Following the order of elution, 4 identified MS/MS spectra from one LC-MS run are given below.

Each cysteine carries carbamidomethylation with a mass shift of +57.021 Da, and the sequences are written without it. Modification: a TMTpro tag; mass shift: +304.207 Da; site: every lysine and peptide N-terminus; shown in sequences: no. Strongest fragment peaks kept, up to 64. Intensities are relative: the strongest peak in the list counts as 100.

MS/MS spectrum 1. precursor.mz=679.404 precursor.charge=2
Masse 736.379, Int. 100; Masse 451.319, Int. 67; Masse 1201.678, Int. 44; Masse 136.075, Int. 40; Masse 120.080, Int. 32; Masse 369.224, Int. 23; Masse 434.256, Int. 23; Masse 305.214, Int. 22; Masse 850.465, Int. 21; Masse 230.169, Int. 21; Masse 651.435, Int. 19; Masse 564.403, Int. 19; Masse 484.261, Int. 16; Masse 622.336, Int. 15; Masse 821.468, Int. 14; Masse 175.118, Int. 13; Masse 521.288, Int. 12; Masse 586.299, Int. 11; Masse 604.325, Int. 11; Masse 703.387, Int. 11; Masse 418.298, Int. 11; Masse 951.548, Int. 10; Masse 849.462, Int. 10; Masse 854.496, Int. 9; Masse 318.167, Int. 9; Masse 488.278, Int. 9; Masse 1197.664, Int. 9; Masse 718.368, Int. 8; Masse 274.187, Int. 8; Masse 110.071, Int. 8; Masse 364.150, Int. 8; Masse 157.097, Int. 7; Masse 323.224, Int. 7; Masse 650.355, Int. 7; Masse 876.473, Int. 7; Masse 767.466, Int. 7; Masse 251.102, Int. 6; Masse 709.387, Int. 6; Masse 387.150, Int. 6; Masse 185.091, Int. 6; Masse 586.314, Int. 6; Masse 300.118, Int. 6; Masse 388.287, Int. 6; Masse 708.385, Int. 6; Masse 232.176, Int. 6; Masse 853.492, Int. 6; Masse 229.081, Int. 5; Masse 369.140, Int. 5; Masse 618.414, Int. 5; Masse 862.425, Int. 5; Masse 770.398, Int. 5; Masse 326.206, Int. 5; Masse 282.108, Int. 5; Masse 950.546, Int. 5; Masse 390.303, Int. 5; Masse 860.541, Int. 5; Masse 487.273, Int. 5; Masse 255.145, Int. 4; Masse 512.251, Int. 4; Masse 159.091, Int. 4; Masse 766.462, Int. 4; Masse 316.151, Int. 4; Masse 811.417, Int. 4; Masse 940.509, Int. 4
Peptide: ISILEEPPR (prob. 0.90)
Mods: only the fixed ones
Calculated monoisotopic mass: 1356.7938 Da
Explained intensity: 11%
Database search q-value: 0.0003
Source protein: SPATS2-like protein (Spats2l, Q91WJ7)
Protein positions: 134-142
Order not shown by the fragments: S2-I3, L4-E5
Fragment annotation:
Masse 736.379, Int. 100 ?; Masse 451.319, Int. 67 ?; Masse 1201.678, Int. 44 ?; Masse 136.075, Int. 40 ?; Masse 120.080, Int. 32 ?; Masse 369.224, Int. 23 y3+; Masse 434.256, Int. 23 ?; Masse 305.214, Int. 22 tag ion; Masse 850.465, Int. 21 ?; Masse 230.169, Int. 21 ?; Masse 651.435, Int. 19 ?; Masse 564.403, Int. 19 ?; Masse 484.261, Int. 16 ?; Masse 622.336, Int. 15 ?; Masse 821.468, Int. 14 ?; Masse 175.118, Int. 13 y1+; Masse 521.288, Int. 12 ?; Masse 586.299, Int. 11 ?; Masse 604.325, Int. 11 ?; Masse 703.387, Int. 11 ?; Masse 418.298, Int. 11 b1+; Masse 951.548, Int. 10 ?; Masse 849.462, Int. 10 ?; Masse 854.496, Int. 9 ?; Masse 318.167, Int. 9 ?; Masse 488.278, Int. 9 ?; Masse 1197.664, Int. 9 ?; Masse 718.368, Int. 8 ?; Masse 274.187, Int. 8 ?; Masse 110.071, Int. 8 ?; Masse 364.150, Int. 8 ?; Masse 157.097, Int. 7 ?; Masse 323.224, Int. 7 ?; Masse 650.355, Int. 7 ?; Masse 876.473, Int. 7 ?; Masse 767.466, Int. 7 ?; Masse 251.102, Int. 6 ?; Masse 709.387, Int. 6 ?; Masse 387.150, Int. 6 ?; Masse 185.091, Int. 6 ?; Masse 586.314, Int. 6 ?; Masse 300.118, Int. 6 ?; Masse 388.287, Int. 6 ?; Masse 708.385, Int. 6 ?; Masse 232.176, Int. 6 ?; Masse 853.492, Int. 6 ?; Masse 229.081, Int. 5 ?; Masse 369.140, Int. 5 ?; Masse 618.414, Int. 5 b3+; Masse 862.425, Int. 5 ?; Masse 770.398, Int. 5 ?; Masse 326.206, Int. 5 ?; Masse 282.108, Int. 5 ?; Masse 950.546, Int. 5 ?; Masse 390.303, Int. 5 a1+; Masse 860.541, Int. 5 b5+; Masse 487.273, Int. 5 ?; Masse 255.145, Int. 4 y2-NH3+; Masse 512.251, Int. 4 ?; Masse 159.091, Int. 4 ?; Masse 766.462, Int. 4 ?; Masse 316.151, Int. 4 ?; Masse 811.417, Int. 4 ?; Masse 940.509, Int. 4 y8+
Probable co-eluting peptide: ESTNIFSPSDSLK/3 at m/z 678.37, with y1+ 451.32, b2+ 521.29, y2+ 564.40, b3+ 622.34, y3+ 651.44, b4+ 736.38, y4+ 766.46, b5+ 849.46, y5+ 853.49, y6+ 950.55

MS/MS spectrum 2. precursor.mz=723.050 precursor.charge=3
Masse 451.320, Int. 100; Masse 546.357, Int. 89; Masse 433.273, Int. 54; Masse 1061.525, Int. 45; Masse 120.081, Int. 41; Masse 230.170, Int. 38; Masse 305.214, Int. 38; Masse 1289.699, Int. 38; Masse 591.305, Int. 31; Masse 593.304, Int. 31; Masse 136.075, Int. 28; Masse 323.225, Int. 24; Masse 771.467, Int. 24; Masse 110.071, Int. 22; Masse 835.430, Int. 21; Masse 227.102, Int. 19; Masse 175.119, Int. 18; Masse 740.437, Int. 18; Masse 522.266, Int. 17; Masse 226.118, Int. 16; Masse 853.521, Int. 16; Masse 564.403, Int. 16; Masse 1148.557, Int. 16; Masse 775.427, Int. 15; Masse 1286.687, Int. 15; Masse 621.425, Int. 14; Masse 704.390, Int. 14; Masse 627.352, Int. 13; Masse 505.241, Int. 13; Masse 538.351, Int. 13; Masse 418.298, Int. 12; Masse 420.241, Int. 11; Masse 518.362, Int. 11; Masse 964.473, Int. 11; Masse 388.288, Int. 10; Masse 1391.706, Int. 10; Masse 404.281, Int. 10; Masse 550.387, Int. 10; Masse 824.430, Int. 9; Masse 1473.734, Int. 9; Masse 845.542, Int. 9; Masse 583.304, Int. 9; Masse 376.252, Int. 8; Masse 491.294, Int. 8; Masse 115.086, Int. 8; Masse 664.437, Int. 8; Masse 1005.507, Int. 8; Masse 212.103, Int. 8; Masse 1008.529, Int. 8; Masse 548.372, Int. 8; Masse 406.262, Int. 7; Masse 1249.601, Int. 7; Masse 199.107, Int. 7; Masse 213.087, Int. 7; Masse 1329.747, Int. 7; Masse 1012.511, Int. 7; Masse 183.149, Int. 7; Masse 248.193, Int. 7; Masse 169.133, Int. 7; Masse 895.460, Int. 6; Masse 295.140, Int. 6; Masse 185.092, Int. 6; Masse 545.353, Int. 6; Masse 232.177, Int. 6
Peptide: QLPQFTSPELEAPYSR (prob. 0.99)
Mods: only the fixed ones
Calculated monoisotopic mass: 2166.1282 Da
Explained intensity: 41%
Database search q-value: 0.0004
Source protein: Vacuolar fusion protein MON1 homolog B (Mon1b, Q8BMQ8)
Protein positions: 432-447
Order not shown by the fragments: P3-Q4, L10-E11, P13-S15
Fragment annotation:
Masse 451.320, Int. 100 ?; Masse 546.357, Int. 89 b2+; Masse 433.273, Int. 54 b1+; Masse 1061.525, Int. 45 y9+; Masse 120.081, Int. 41 immonium F; Masse 230.170, Int. 38 ?; Masse 305.214, Int. 38 tag ion; Masse 1289.699, Int. 38 ?; Masse 591.305, Int. 31 ?; Masse 593.304, Int. 31 y5+; Masse 136.075, Int. 28 immonium Y; Masse 323.225, Int. 24 ?; Masse 771.467, Int. 24 b4+; Masse 110.071, Int. 22 ?; Masse 835.430, Int. 21 y7+; Masse 227.102, Int. 19 ?; Masse 175.119, Int. 18 y1+; Masse 740.437, Int. 18 ?; Masse 522.266, Int. 17 y4+; Masse 226.118, Int. 16 ?; Masse 853.521, Int. 16 ?; Masse 564.403, Int. 16 ?; Masse 1148.557, Int. 16 y10+; Masse 775.427, Int. 15 ?; Masse 1286.687, Int. 15 ?; Masse 621.425, Int. 14 ?; Masse 704.390, Int. 14 ?; Masse 627.352, Int. 13 ?; Masse 505.241, Int. 13 y4-NH3+; Masse 538.351, Int. 13 ?; Masse 418.298, Int. 12 ?; Masse 420.241, Int. 11 ?; Masse 518.362, Int. 11 a2+; Masse 964.473, Int. 11 y8+; Masse 388.288, Int. 10 ?; Masse 1391.706, Int. 10 ?; Masse 404.281, Int. 10 ?; Masse 550.387, Int. 10 ?; Masse 824.430, Int. 9 ?; Masse 1473.734, Int. 9 ?; Masse 845.542, Int. 9 ?; Masse 583.304, Int. 9 ?; Masse 376.252, Int. 8 ?; Masse 491.294, Int. 8 ?; Masse 115.086, Int. 8 ?; Masse 664.437, Int. 8 ?; Masse 1005.507, Int. 8 ?; Masse 212.103, Int. 8 ?; Masse 1008.529, Int. 8 ?; Masse 548.372, Int. 8 ?; Masse 406.262, Int. 7 ?; Masse 1249.601, Int. 7 y11+; Masse 199.107, Int. 7 ?; Masse 213.087, Int. 7 ?; Masse 1329.747, Int. 7 ?; Masse 1012.511, Int. 7 ?; Masse 183.149, Int. 7 ?; Masse 248.193, Int. 7 ?; Masse 169.133, Int. 7 ?; Masse 895.460, Int. 6 ?; Masse 295.140, Int. 6 ?; Masse 185.092, Int. 6 ?; Masse 545.353, Int. 6 ?; Masse 232.177, Int. 6 ?

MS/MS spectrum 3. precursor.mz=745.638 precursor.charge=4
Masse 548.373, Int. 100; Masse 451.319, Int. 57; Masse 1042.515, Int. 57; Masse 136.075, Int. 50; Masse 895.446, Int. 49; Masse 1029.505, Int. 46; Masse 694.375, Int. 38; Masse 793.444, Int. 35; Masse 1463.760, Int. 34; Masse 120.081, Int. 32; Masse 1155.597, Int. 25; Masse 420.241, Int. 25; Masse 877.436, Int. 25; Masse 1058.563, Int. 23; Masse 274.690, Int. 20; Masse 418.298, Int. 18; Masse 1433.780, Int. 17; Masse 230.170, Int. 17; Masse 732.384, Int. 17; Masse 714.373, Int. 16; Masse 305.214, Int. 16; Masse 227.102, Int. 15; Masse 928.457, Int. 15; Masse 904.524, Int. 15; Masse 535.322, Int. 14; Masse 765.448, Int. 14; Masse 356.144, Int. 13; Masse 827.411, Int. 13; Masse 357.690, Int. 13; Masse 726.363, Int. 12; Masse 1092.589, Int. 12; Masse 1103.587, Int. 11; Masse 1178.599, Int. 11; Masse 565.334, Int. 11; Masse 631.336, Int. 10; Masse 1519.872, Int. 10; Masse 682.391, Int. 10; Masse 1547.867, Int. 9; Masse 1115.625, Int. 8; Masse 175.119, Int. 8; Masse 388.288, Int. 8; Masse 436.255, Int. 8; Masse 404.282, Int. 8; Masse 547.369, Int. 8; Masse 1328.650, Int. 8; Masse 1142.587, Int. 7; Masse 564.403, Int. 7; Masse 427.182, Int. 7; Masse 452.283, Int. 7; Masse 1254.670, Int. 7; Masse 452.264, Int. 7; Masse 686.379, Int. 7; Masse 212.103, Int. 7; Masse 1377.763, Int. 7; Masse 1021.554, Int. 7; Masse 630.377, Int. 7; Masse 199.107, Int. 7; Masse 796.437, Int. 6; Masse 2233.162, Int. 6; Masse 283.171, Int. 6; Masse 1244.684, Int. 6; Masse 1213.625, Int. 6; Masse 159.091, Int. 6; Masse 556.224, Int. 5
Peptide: DPNTYFIVGTAMVYPEEAEPK (prob. 0.99)
Mods: only the fixed ones
Calculated monoisotopic mass: 2978.5233 Da
Explained intensity: 52%
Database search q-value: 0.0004
Source protein: DNA damage-binding protein 1 (Ddb1, Q3U1J4)
Protein positions: 824-844
Order not shown by the fragments: P2-N3, G9-Y14, P15-E19
Fragment annotation:
Masse 548.373, Int. 100 y2+; Masse 451.319, Int. 57 y1+; Masse 1042.515, Int. 57 b6+; Masse 136.075, Int. 50 immonium Y; Masse 895.446, Int. 49 b5+; Masse 1029.505, Int. 46 ?; Masse 694.375, Int. 38 ?; Masse 793.444, Int. 35 ?; Masse 1463.760, Int. 34 ?; Masse 120.081, Int. 32 immonium F; Masse 1155.597, Int. 25 b7+; Masse 420.241, Int. 25 b1+; Masse 877.436, Int. 25 b5-H2O+; Masse 1058.563, Int. 23 ?; Masse 274.690, Int. 20 y2++; Masse 418.298, Int. 18 ?; Masse 1433.780, Int. 17 ?; Masse 230.170, Int. 17 ?; Masse 732.384, Int. 17 b4+; Masse 714.373, Int. 16 b4-H2O+; Masse 305.214, Int. 16 tag ion; Masse 227.102, Int. 15 PE internal; Masse 928.457, Int. 15 ?; Masse 904.524, Int. 15 ?; Masse 535.322, Int. 14 ?; Masse 765.448, Int. 14 ?; Masse 356.144, Int. 13 PEE internal; Masse 827.411, Int. 13 ?; Masse 357.690, Int. 13 ?; Masse 726.363, Int. 12 ?; Masse 1092.589, Int. 12 ?; Masse 1103.587, Int. 11 y7+; Masse 1178.599, Int. 11 ?; Masse 565.334, Int. 11 ?; Masse 631.336, Int. 10 b3+; Masse 1519.872, Int. 10 ?; Masse 682.391, Int. 10 ?; Masse 1547.867, Int. 9 ?; Masse 1115.625, Int. 8 ?; Masse 175.119, Int. 8 ?; Masse 388.288, Int. 8 ?; Masse 436.255, Int. 8 ?; Masse 404.282, Int. 8 ?; Masse 547.369, Int. 8 ?; Masse 1328.650, Int. 8 ?; Masse 1142.587, Int. 7 ?; Masse 564.403, Int. 7 ?; Masse 427.182, Int. 7 PEEA internal; Masse 452.283, Int. 7 ?; Masse 1254.670, Int. 7 b8+; Masse 452.264, Int. 7 ?; Masse 686.379, Int. 7 ?; Masse 212.103, Int. 7 PN internal; Masse 1377.763, Int. 7 ?; Masse 1021.554, Int. 7 ?; Masse 630.377, Int. 7 ?; Masse 199.107, Int. 7 PE-CO internal; Masse 796.437, Int. 6 ?; Masse 2233.162, Int. 6 ?; Masse 283.171, Int. 6 ?; Masse 1244.684, Int. 6 ?; Masse 1213.625, Int. 6 ?; Masse 159.091, Int. 6 ?; Masse 556.224, Int. 5 PEEAE internal

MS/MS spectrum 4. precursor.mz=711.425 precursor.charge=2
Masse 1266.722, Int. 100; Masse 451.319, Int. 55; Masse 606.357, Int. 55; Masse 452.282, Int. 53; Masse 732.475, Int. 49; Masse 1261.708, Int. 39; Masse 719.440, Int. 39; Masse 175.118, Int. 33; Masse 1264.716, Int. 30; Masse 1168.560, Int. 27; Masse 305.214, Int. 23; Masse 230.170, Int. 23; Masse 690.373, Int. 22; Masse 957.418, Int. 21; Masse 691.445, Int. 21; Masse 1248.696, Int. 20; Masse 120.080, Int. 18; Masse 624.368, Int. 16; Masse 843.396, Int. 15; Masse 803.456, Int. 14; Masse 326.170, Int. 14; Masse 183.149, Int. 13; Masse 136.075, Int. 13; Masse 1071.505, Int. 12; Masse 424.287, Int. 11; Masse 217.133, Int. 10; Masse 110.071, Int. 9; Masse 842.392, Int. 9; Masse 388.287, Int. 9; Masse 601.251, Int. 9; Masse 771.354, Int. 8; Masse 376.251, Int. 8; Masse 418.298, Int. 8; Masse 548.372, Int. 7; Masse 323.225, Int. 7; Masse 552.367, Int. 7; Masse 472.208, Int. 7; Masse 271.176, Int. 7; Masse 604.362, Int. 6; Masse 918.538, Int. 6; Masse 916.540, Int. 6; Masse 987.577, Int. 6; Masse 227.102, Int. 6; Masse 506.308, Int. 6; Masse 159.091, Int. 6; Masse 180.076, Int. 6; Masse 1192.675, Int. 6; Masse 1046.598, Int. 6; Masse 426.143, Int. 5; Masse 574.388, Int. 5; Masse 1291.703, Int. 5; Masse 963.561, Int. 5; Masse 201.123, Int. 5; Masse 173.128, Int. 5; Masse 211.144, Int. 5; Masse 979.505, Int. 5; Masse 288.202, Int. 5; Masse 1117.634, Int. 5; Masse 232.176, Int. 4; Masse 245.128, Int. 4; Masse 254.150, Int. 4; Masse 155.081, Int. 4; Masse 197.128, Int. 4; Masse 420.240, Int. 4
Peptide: AQADLLAFLR (prob. 0.99)
Mods: only the fixed ones
Calculated monoisotopic mass: 1420.8363 Da
Explained intensity: 21%
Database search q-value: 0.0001
Source protein: Chondroitin sulfate N-acetylgalactosaminyltransferase 1 (Csgalnact1, Q8BJQ9)
Protein positions: 114-123
Order not shown by the fragments: A3-D4
Fragment annotation:
Masse 1266.722, Int. 100 ?; Masse 451.319, Int. 55 ?; Masse 606.357, Int. 55 ?; Masse 452.282, Int. 53 ?; Masse 732.475, Int. 49 y6+; Masse 1261.708, Int. 39 ?; Masse 719.440, Int. 39 ?; Masse 175.118, Int. 33 y1+; Masse 1264.716, Int. 30 ?; Masse 1168.560, Int. 27 ?; Masse 305.214, Int. 23 tag ion; Masse 230.170, Int. 23 ?; Masse 690.373, Int. 22 b4+; Masse 957.418, Int. 21 ?; Masse 691.445, Int. 21 ?; Masse 1248.696, Int. 20 ?; Masse 120.080, Int. 18 immonium F; Masse 624.368, Int. 16 ?; Masse 843.396, Int. 15 ?; Masse 803.456, Int. 14 b5+; Masse 326.170, Int. 14 ?; Masse 183.149, Int. 13 ?; Masse 136.075, Int. 13 ?; Masse 1071.505, Int. 12 ?; Masse 424.287, Int. 11 ?; Masse 217.133, Int. 10 ?; Masse 110.071, Int. 9 ?; Masse 842.392, Int. 9 ?; Masse 388.287, Int. 9 ?; Masse 601.251, Int. 9 ?; Masse 771.354, Int. 8 ?; Masse 376.251, Int. 8 b1+; Masse 418.298, Int. 8 ?; Masse 548.372, Int. 7 ?; Masse 323.225, Int. 7 ?; Masse 552.367, Int. 7 ?; Masse 472.208, Int. 7 ?; Masse 271.176, Int. 7 y2-NH3+; Masse 604.362, Int. 6 ?; Masse 918.538, Int. 6 y8+; Masse 916.540, Int. 6 b6+; Masse 987.577, Int. 6 b7+; Masse 227.102, Int. 6 ?; Masse 506.308, Int. 6 y4+; Masse 159.091, Int. 6 ?; Masse 180.076, Int. 6 ?; Masse 1192.675, Int. 6 ?; Masse 1046.598, Int. 6 y9+; Masse 426.143, Int. 5 ?; Masse 574.388, Int. 5 ?; Masse 1291.703, Int. 5 ?; Masse 963.561, Int. 5 ?; Masse 201.123, Int. 5 ?; Masse 173.128, Int. 5 ?; Masse 211.144, Int. 5 ?; Masse 979.505, Int. 5 ?; Masse 288.202, Int. 5 y2+; Masse 1117.634, Int. 5 ?; Masse 232.176, Int. 4 ?; Masse 245.128, Int. 4 ?; Masse 254.150, Int. 4 ?; Masse 155.081, Int. 4 ?; Masse 197.128, Int. 4 ?; Masse 420.240, Int. 4 ?

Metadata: Organism(s): Mus musculus. Conditions of this sample: material: chondrocytes; extract: total protein (unenriched); fraction: 04. The peptides come from proteins digested with trypsin. MS/MS acquired on Orbitrap Fusion Lumos.